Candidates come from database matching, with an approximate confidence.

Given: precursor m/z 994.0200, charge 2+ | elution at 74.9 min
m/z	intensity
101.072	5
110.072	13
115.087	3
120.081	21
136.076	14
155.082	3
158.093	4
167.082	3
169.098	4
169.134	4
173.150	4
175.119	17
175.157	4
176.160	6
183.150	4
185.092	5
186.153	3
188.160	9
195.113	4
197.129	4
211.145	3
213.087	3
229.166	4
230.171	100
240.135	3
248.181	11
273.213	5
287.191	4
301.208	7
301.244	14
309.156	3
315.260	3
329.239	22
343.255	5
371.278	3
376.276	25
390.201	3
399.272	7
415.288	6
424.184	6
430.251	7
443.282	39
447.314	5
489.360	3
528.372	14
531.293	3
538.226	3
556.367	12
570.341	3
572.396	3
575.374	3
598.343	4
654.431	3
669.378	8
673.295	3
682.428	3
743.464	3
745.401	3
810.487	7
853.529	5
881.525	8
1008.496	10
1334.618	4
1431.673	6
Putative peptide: (+229.16)-VNLPPNDNYFFYVR, 0.90
Modifications: a TMT 6/10/11-plex tag on the N-terminus; Elemental formula: C92[13C]4H136N21[15N]O24; Monoisotopic mass: 1986.0202 Da; Mass error: +2.6 ppm; Share of listed intensity explained: 55%; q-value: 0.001; Protein match: Cardiomyopathy-associated protein 5 (Cmya5, Q70KF4); Protein positions: 3534-3547; Species: Mus musculus; Observed mass: 1986.025 Da
Annotation: 175.119 = y1 | 1008.496 = y7 | 1334.618 = y10 | 1431.673 = y11 | 329.239 = b1 | 443.282 = b2 | 556.367 = b3 | 158.093 = y1-NH3 | 301.244 = a1 | 415.288 = a2 | 528.372 = a3 | 309.156 = int(PPN) | 424.184 = int(PPND) | 538.226 = int(PPNDN) | 120.081 = imm. F | 136.076 = imm. Y | 230.171 = intact tag

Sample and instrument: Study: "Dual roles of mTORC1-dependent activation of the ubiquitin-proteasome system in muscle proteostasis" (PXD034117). Species sampled: Mus musculus. Sample conditions: material: skeletal muscle. The protein sample was treated with trypsin for digestion. What were the spectra measured on? Q Exactive HF.